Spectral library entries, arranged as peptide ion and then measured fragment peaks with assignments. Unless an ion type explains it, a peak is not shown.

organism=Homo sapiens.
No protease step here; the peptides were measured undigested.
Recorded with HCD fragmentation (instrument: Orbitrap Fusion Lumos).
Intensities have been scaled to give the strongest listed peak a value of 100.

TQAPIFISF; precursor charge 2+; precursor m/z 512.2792
1) 120.081:52% "imm(F)"
2) 166.086:76% "y1"
3) 230.113:17% "b2"
4) 235.108:11% "y2-H2O"
5) 253.118:100% "y2"
6) 282.180:6% "internal-API"
7) 301.151:14% "b3"
8) 358.212:27% "internal-PIF"
9) 429.249:7% "internal-APIF"
10) 471.297:7% "internal-PIFI"
11) 630.360:10% "a6"
12) 640.344:13% "b6-H2O"
13) 641.333:9% "b6-NH3"
14) 658.356:52% "b6"
15) 771.439:9% "b7"
How sure: confident, 99%

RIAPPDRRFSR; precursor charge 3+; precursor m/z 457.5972
1) 112.087:2% "imm(R-NH3)"
2) 157.108:9% "y1-H2O"
3) 175.119:6% "y1"
4) 283.163:2% "y4^2"
5) 341.229:4% "b3"
6) 352.209:4% "y5-H2O^2"
7) 352.701:12% "y5-NH3^2"
8) 361.214:35% "y5^2"
9) 405.564:3% "y10^3"
10) 409.218:2% "y3"
11) 451.593:100% "prec-H2O^3"
12) 542.295:3% "y9-H2O^2"
13) 542.788:1% "y9-NH3^2"
14) 565.320:3% "y4"
15) 589.830:2% "b10-H2O^2"
16) 590.324:4% "b10-NH3^2"
17) 598.836:9% "b10^2"
18) 607.842:5% "y10^2"
19) 633.337:3% "b6-NH3"
20) 650.362:30% "b6"
How sure: confident, 99%

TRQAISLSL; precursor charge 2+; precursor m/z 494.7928
1) 132.102:43% "y1"
2) 201.123:25% "y2-H2O"
3) 219.134:100% "y2"
4) 270.145:6% "internal-SLS-H2O"
5) 288.155:6% "internal-SLS"
6) 320.183:8% "b6-H2O^2"
7) 329.188:7% "b6^2"
8) 376.724:4% "b7-H2O^2"
9) 429.245:8% "b8^2"
10) 457.252:13% "b4"
11) 485.787:5% "prec-H2O^2"
12) 542.342:18% "a5"
13) 570.336:46% "b5"
14) 629.375:8% "a6"
15) 639.357:38% "b6-H2O"
16) 657.368:73% "b6"
17) 742.458:59% "a7"
18) 752.444:5% "b7-H2O"
19) 770.452:98% "b7"
20) 829.490:14% "a8"
21) 839.473:26% "b8-H2O"
22) 857.485:48% "b8"
How sure: confident, 99%